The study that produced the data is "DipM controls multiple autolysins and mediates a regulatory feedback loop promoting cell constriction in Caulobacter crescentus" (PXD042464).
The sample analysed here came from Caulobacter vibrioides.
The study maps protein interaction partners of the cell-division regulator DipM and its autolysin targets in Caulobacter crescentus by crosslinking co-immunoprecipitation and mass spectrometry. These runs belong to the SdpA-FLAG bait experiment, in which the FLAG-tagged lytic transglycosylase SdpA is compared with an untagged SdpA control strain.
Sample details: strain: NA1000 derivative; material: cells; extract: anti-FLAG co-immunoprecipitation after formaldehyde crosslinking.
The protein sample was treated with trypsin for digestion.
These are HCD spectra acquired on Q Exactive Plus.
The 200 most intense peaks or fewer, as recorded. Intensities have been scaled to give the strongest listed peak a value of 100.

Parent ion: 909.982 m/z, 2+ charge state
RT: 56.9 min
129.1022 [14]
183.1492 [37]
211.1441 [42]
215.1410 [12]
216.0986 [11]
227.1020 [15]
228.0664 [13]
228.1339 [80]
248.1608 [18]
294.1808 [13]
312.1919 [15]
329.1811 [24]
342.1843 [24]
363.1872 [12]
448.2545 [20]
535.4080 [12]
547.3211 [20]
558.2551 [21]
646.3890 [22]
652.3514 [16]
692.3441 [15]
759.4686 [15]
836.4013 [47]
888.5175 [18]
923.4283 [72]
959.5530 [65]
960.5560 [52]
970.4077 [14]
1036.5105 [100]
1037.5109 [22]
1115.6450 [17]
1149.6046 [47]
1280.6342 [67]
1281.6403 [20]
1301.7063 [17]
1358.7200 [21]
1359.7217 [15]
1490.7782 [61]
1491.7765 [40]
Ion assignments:
y1-H2O: 129.1022
internal-PI-CO: 183.1492
internal-PI: 211.1441
internal-NT: 216.0986
b2: 228.1339
y2: 248.1608
internal-TPI-H2O: 294.1808
internal-TPI: 312.1919
b3: 329.1811
internal-PIM: 342.1843
y3: 363.1872
b6-H2O: 652.3514
y6: 692.3441
y8: 836.4013
y9: 923.4283
y10: 1036.5105
y10 iso1: 1037.5109
y11: 1149.6046
y12: 1280.6342
y12 iso1: 1281.6403
y14: 1490.7782
y14 iso1: 1491.7765
Assignment: INTPIMILSGSSEIDTK [very high]
Modified residues: none | Elemental formula: C78H135N19O28S | Calculated mass: 1817.9445 Da | Matched intensity: 68% | Backbone bonds with an ion: 10 of 16 | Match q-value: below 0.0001 | Species: Caulobacter vibrioides | Residues whose order the peaks leave open: I1-N2, P4-I5, G10-S11, S12-I14, T16-K17